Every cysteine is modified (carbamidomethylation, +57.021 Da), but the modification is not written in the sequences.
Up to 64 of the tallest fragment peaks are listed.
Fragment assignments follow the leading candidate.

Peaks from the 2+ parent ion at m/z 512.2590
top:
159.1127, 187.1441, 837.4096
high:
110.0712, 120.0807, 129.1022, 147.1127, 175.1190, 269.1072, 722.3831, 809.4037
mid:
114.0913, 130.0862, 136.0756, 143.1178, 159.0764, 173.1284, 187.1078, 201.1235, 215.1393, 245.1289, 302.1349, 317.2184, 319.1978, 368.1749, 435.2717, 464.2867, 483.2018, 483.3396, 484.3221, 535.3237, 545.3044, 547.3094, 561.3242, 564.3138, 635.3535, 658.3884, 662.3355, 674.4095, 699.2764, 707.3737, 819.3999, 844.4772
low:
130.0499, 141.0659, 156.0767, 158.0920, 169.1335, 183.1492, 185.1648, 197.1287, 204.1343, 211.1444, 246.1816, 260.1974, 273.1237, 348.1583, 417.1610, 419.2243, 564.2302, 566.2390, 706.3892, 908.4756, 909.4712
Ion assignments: {"y1": 175.12, "y3": 435.27, "y4": 564.31, "y5": 635.35, "y6": 722.38, "y7": 837.41, "b2": 187.11, "b3": 302.13, "y1-NH3": 158.09, "y7-H2O": 819.40, "a2": 159.11, "int. AEF": 348.16, "imm F": 120.08}
Proposed peptides:
1. SVDSAEFLR	confident, 99%
PTMs: none
Elemental formula: C44H70N12O16
Backbone bonds with an ion: 6 of 8
Precursor neutral mass: 1022.503 Da

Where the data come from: Proteins were proteolysed with trypsin. Data were collected with HCD fragmentation on Orbitrap Exploris 480.